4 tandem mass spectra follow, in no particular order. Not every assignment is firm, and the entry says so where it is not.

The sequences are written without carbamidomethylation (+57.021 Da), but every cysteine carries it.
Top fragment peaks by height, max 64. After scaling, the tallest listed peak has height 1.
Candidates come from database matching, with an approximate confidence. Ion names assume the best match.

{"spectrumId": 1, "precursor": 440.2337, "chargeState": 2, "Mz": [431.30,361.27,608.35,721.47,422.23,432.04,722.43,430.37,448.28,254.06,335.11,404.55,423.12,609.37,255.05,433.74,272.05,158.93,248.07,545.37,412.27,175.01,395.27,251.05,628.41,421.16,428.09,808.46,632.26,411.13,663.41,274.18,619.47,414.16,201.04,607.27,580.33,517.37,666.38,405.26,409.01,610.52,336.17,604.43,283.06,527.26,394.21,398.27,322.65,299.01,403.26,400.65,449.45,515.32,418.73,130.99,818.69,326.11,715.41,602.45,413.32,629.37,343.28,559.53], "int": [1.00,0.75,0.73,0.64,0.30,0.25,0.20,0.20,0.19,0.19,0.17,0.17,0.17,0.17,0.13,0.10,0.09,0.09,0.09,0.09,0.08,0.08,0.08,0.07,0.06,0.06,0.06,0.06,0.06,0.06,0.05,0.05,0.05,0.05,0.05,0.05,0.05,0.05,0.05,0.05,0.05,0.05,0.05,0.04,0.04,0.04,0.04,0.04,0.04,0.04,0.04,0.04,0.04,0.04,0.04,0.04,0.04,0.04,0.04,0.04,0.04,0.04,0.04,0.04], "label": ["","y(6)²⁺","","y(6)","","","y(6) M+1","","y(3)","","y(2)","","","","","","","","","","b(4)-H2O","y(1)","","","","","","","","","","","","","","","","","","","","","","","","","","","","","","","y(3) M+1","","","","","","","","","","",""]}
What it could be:
#1 RAAMLCR via the M+2 peak | 0.65

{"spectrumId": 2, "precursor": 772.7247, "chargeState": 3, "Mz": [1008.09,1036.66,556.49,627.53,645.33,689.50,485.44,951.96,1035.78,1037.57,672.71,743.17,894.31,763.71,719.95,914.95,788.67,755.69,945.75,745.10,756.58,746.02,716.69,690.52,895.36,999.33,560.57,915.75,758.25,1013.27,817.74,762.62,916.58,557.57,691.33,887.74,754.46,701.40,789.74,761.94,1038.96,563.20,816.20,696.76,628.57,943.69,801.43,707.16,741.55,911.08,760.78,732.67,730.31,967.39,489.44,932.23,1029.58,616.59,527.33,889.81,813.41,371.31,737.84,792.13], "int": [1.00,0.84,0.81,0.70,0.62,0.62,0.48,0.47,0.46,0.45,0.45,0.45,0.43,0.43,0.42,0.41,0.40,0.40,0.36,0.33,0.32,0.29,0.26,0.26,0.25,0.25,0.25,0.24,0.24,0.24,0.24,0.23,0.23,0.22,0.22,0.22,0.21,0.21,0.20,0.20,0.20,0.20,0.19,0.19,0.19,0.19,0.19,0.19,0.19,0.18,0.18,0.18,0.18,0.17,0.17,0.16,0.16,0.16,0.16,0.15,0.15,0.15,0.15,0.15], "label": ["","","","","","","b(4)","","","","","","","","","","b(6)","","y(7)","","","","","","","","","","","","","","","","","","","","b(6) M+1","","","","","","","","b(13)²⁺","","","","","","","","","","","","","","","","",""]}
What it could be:
#1 QIRSRFQLNLDKTIES[Phospho]CK | 0.65
#2 QIRSRFQLNLDKT[Phospho]IESCK | 0.30
These differ only in where the modification sits.

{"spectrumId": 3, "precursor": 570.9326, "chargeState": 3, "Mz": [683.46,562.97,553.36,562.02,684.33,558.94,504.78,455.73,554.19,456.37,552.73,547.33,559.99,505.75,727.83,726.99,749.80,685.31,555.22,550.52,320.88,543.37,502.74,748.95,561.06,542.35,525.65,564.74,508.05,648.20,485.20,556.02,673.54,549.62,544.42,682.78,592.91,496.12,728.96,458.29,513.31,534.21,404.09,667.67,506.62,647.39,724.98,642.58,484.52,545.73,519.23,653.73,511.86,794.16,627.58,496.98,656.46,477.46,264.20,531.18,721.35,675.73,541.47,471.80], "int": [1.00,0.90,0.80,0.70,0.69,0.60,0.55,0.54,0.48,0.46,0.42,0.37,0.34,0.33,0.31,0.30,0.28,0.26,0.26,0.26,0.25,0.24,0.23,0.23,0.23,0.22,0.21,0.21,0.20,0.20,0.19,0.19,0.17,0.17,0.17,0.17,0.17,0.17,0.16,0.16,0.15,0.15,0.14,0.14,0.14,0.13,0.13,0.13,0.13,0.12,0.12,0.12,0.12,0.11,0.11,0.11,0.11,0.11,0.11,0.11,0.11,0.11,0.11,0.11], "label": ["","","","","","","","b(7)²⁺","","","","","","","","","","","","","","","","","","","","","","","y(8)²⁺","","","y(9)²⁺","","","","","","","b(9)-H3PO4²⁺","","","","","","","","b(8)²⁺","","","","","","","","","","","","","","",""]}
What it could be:
#1 RCS[Phospho]KKGLGRS[Phospho]IMR via the M+2 peak | 0.75

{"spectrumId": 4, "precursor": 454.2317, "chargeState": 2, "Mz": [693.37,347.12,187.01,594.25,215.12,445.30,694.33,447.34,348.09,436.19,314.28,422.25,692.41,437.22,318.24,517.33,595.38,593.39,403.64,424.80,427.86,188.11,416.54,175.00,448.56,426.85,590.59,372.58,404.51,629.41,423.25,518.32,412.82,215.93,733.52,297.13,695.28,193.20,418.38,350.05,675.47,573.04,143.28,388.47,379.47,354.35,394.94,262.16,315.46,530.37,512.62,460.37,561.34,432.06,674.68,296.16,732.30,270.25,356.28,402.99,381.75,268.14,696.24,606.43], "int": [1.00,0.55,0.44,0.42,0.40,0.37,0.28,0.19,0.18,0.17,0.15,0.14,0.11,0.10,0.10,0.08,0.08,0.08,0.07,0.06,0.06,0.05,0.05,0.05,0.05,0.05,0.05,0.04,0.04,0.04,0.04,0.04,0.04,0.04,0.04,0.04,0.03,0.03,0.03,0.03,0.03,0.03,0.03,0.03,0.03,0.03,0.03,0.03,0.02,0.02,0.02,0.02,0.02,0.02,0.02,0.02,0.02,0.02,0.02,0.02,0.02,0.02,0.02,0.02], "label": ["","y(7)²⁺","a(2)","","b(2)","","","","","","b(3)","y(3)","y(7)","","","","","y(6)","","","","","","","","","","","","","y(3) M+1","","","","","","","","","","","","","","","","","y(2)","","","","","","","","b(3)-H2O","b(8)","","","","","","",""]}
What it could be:
#1 TIVGGGCSR via the M+1 peak | 0.90
Theoretical neutral mass: 905.4389 Da | Bonds covered: 5 of 8

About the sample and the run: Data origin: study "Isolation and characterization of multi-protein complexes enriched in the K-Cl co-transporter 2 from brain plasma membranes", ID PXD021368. Sample origin: Mus musculus. MS/MS acquired on LTQ Orbitrap Velos. Fragment masses are of low resolution, good to about 0.5 m/z.